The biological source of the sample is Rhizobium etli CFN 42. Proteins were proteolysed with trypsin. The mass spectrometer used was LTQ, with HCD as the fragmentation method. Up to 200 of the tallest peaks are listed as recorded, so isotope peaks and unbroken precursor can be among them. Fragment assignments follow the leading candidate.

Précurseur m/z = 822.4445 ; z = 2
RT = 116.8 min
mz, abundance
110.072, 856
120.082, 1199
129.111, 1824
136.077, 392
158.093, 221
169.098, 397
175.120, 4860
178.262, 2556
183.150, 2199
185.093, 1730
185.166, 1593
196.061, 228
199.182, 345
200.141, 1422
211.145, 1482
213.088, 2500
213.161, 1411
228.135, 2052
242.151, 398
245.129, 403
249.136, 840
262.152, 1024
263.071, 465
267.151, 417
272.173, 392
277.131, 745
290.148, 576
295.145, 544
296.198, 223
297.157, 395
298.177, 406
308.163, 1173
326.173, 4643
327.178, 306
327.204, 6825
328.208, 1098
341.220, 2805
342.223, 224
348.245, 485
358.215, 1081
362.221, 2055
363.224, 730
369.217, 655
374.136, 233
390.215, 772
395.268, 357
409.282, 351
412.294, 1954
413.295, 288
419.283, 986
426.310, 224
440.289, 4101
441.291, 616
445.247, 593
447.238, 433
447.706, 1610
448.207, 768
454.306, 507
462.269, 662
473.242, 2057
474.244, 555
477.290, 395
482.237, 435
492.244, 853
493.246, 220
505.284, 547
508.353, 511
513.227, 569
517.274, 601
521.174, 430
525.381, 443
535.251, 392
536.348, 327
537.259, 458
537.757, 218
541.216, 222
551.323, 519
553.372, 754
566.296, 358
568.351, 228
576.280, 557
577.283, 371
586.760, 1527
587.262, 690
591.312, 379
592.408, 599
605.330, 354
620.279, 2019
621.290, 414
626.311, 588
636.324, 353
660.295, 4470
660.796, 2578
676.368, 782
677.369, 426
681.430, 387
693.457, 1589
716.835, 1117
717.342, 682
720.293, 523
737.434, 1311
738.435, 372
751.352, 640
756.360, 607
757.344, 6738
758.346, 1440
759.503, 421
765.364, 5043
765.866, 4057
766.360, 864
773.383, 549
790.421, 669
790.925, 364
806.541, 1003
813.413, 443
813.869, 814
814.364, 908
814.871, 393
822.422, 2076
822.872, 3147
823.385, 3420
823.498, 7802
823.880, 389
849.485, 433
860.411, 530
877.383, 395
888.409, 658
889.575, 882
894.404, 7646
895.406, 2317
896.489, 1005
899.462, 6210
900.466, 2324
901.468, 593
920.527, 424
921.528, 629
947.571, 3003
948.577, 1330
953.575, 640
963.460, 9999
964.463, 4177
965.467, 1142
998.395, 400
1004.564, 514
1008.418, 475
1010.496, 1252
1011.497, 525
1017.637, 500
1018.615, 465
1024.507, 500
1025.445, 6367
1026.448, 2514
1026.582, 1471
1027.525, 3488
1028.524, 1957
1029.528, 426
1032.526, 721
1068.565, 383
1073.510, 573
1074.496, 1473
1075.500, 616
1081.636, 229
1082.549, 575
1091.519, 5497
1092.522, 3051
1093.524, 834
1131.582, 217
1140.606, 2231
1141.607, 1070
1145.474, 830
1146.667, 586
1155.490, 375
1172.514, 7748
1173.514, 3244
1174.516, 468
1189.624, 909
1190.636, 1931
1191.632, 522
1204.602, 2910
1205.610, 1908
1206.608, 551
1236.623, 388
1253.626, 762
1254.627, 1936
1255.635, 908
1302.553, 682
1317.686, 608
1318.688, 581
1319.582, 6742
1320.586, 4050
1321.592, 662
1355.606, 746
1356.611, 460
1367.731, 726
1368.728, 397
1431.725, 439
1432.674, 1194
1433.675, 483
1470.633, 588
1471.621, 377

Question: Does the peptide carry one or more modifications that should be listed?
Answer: Yes. Modification list: oxidation on M9.

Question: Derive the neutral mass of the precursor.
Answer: The calculation (m/z − 1.00728) × 2 returns 1642.874 Da.

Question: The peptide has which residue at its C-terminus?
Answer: It is arginine (R).

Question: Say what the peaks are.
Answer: 175.12 y1, 262.15 y2, 462.27 y4, 591.31 y5, 963.46 y8, 482.24 y8^2+, 1091.52 y9, 1204.60 y10, 1317.69 y11, 1431.73 y12, 213.16 b2, 327.20 b3, 440.29 b4, 553.37 b5, 681.43 b6, 158.09 y1-17, 245.13 y2-17, 445.25 y4-17, 899.46 y8-64, 1027.53 y9-64, 1073.51 y9-18, 1074.50 y9-17, 537.26 y9-18^2+, 1140.61 y10-64, 1367.73 y12-64, 536.35 b5-17, 185.17 a2, 412.29 a4, 525.38 a5, 341.22 int LNL, 454.31 int LNLI, 328.21 b3 isotope, 342.22 int LNL isotope, 413.30 a4 isotope, 441.29 b4 isotope, 537.76 y9-18^2+ isotope, 900.47 y8-64 isotope, 901.47 y8-64 2nd isotope, 964.46 y8 isotope, 965.47 y8 2nd isotope, 1028.52 y9-64 isotope, 1029.53 y9-64 2nd isotope, 1075.50 y9-17 isotope, 1092.52 y9 isotope, 1093.52 y9 2nd isotope, 1141.61 y10-64 isotope, 1205.61 y10 isotope, 1206.61 y10 2nd isotope, 1318.69 y11 isotope, 1368.73 y12-64 isotope

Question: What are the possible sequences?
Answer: VLNLIQPQM(+15.99)ESLSR (almost certain)